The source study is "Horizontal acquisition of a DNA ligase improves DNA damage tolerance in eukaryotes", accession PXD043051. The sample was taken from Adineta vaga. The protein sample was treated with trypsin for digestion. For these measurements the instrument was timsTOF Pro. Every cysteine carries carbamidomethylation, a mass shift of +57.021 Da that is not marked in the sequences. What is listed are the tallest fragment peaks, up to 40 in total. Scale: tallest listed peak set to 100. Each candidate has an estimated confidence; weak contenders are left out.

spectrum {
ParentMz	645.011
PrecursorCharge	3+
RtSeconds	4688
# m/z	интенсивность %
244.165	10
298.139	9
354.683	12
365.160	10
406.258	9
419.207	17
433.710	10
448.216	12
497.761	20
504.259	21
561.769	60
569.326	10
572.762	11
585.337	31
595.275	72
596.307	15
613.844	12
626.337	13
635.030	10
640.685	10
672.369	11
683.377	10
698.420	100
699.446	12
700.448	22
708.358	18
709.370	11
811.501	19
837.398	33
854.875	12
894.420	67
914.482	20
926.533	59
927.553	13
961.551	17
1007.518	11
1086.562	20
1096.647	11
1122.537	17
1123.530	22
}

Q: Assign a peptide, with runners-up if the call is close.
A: RHWDIEGLDILNNLPK
Estimated confidence: almost certain

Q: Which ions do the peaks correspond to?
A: {"y2": 244.165, "b4²⁺": 298.139, "b5²⁺": 354.683, "y7²⁺": 406.258, "b6²⁺": 419.207, "b8²⁺": 504.259, "b9²⁺": 561.769, "y5": 585.337, "b4": 595.275, "y6": 698.420, "b5": 708.358, "y7": 811.501, "b6": 837.398, "b7": 894.420, "y8": 926.533, "b8": 1007.518, "y10": 1096.647, "b9": 1122.537}